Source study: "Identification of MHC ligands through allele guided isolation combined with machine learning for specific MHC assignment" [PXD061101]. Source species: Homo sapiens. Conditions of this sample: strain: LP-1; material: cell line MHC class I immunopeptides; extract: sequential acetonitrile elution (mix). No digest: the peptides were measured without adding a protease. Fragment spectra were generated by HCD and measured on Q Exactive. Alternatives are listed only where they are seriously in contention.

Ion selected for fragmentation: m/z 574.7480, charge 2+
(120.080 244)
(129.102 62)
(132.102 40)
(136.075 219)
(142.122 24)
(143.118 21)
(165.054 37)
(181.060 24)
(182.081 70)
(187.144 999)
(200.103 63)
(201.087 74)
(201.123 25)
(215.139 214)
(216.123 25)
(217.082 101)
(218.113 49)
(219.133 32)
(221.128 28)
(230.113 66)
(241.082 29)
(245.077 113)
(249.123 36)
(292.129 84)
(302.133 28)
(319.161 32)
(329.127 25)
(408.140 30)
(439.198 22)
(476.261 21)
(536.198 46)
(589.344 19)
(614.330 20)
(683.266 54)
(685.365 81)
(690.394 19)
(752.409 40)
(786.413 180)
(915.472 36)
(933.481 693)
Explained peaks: {"218.11": "y(2)", "319.16": "y(3)", "245.08": "b(2)", "408.14": "b(3)", "536.20": "b(4)", "683.27": "b(5)", "200.10": "y(2)-H2O", "201.09": "y(2)-NH3", "302.13": "y(3)-NH3", "217.08": "a(2)", "439.20": "internal-YQF", "120.08": "immonium F", "136.08": "immonium Y"}
Peptide call: DEYQFFTQA [0.99]
Mods: none | Elemental formula: C53H69N11O18 | Calculated monoisotopic mass: 1147.4822 Da | Precursor mass error: -0.7 ppm | Source protein: Importin-8 (IPO8, O15397) | Location: 956-964 | Neutral mass: 1147.481 Da | Residues whose order the peaks leave open: D1-E2, Q8-A9
Probable co-eluting peptide: TIFTARLYY (2+, m/z 574.31): y(1) 182.08, b(2) 215.14, y(4) 614.33, y(5) 685.37, b(6) 690.39, y(6) 786.41, y(7) 933.48